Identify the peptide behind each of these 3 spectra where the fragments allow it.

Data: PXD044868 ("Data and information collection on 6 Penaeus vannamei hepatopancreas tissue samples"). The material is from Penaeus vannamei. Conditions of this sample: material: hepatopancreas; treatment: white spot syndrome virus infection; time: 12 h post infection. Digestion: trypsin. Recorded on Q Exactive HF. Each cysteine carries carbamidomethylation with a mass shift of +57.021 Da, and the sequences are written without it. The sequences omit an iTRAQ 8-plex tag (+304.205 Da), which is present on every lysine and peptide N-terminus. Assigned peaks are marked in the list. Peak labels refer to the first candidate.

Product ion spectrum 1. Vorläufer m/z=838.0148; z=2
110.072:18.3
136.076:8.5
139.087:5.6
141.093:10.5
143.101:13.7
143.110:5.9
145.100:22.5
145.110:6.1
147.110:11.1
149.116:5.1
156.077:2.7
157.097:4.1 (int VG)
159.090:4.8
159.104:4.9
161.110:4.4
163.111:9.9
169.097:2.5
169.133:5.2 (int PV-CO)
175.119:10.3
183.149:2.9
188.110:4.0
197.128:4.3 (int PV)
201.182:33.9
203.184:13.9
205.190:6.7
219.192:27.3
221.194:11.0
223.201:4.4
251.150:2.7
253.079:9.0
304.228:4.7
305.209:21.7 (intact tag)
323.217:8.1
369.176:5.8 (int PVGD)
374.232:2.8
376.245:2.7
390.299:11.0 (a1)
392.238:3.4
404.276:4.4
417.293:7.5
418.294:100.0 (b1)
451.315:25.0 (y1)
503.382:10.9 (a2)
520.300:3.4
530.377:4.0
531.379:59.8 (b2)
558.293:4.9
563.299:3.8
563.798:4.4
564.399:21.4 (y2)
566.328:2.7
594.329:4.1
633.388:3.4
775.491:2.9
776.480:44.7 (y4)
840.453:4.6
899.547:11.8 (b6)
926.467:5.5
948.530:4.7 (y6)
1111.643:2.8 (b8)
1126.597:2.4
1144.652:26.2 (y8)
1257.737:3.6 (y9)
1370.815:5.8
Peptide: LIPVGDPDLK
Conf.: moderate, 65%

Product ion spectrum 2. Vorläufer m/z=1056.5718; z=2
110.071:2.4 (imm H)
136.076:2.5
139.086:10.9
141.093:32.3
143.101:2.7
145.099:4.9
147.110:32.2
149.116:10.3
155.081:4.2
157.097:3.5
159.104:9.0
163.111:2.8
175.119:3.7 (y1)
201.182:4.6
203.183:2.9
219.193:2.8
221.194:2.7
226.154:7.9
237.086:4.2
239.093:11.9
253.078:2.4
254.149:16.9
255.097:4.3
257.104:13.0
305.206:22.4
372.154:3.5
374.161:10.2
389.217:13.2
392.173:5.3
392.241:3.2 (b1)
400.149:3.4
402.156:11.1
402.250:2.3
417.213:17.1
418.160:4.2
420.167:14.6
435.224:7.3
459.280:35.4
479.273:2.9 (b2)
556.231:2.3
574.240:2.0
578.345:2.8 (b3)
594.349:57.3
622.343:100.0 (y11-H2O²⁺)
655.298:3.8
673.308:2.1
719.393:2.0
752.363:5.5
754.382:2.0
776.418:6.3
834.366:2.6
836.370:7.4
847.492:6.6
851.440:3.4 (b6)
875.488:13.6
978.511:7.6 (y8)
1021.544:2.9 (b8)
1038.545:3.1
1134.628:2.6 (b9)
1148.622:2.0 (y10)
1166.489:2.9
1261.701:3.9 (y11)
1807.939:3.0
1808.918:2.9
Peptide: SSVTGDLGIPEQAQHIR
Conf.: very strong, 99%
Elemental formula: C83[13C]7H150N27[15N]O30; Calculated mass: 2111.1278 Da; Mass error: +0.6 ppm; Backbone bonds with an ion: 8 of 16; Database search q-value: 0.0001; Protein's organism: Penaeus vannamei

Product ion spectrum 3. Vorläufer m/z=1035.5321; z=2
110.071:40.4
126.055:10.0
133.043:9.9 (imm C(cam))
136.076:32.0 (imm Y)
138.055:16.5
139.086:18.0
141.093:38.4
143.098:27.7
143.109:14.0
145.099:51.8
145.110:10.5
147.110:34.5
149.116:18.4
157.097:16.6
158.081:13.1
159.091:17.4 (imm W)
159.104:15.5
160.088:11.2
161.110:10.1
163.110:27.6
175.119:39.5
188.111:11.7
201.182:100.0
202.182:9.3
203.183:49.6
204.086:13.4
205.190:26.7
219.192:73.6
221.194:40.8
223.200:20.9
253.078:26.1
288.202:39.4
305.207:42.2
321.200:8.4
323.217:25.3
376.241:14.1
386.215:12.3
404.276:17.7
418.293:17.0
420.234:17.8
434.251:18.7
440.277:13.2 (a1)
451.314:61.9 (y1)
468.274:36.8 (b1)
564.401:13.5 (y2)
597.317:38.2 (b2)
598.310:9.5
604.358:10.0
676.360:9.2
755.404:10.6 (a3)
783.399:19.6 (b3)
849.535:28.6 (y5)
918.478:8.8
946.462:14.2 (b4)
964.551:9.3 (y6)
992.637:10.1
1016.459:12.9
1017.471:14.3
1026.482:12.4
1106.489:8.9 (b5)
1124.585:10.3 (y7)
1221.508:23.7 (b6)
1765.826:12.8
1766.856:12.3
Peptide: YEWYCN(+0.98)GVELK
Conf.: very strong, 99%
Elemental formula: C81[13C]14H140N20[15N]2O27S; Calculated mass: 2069.0389 Da; Mass error: +5.2 ppm; Backbone bonds with an ion: 8 of 10; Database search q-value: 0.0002; Protein's organism: Penaeus vannamei